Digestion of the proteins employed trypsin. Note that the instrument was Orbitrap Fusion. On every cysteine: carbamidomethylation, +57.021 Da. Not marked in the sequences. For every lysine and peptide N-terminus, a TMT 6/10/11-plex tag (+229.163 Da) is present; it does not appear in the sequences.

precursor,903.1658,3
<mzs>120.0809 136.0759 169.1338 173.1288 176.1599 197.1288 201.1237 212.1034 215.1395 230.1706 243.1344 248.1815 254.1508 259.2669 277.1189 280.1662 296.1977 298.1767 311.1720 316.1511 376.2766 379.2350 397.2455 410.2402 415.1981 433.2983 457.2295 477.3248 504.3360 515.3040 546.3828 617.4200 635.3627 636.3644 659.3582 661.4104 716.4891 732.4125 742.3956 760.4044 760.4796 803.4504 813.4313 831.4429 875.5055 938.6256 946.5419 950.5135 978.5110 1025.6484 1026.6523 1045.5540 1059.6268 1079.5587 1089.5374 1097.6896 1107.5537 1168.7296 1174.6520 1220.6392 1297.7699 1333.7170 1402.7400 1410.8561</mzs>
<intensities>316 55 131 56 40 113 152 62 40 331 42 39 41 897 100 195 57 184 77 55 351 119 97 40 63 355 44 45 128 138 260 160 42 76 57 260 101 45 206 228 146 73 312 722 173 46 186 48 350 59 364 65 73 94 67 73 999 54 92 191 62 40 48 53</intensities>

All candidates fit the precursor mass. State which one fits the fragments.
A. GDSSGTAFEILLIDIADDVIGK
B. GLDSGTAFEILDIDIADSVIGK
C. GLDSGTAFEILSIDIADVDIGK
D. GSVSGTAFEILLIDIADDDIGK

Option C, GLDSGTAFEILSIDIADVDIGK.

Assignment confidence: 99%
Assignments: 120.08 [Imm-F], 173.13 [int LS-CO], 201.12 [int LS], 215.14 [int EI-CO], 230.17 [tag ion], 243.13 [int EI], 277.12 [int FE], 316.15 [int LDS], 376.28 [y1], 433.30 [y2], 515.30 [b3], 546.38 [y3], 635.36 [y10-H2O 2+], 659.36 [b5], 661.41 [y4], 732.41 [a6], 742.40 [b6-H2O], 760.40 [b6], 760.48 [y5], 803.45 [a7], 813.43 [b7-H2O], 831.44 [b7], 875.51 [y6], 946.54 [y7], 950.51 [a8], 978.51 [b8], 1059.63 [y8], 1079.56 [a9], 1089.54 [b9-H2O], 1107.55 [b9], 1174.65 [y9], 1220.64 [b10], 1333.72 [b11], 1402.74 [b12-H2O]